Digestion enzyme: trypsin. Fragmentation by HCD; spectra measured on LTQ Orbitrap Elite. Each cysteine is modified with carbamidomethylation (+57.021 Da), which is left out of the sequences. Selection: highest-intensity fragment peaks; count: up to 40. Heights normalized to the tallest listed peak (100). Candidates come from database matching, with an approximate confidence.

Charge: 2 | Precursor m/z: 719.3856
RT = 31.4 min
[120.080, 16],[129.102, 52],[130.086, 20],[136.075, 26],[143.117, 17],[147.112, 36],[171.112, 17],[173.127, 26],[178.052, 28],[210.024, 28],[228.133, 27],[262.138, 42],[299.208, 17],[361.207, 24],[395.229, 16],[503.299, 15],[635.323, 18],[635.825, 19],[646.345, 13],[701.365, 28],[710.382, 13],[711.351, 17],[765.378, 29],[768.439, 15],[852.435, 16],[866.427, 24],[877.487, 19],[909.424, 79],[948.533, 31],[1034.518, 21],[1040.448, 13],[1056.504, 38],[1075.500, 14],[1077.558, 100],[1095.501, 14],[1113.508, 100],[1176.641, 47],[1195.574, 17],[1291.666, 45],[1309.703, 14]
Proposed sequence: [-17.0265]-QAVRPGITAAEVDK
Confidence in the match: 0.90
Competing matches: none
Mods: cyclisation to pyroglutamate on the N-terminus
Formula: C62H104N18O21
Theoretical neutral mass: 1436.7623 Da
Explained intensity: 40%
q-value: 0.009
Labelled peaks:
* 147.112 = y1
* 262.138 = y2
* 361.207 = y3
* 877.487 = b9
* 948.533 = b10
* 1077.558 = b11
* 1176.641 = b12
* 1291.666 = b13
* 646.345 = b13++
* 129.102 = y1-H2O
* 130.086 = y1-NH3
* 1309.703 = y13-NH3
* 710.382 = precursor-H2O++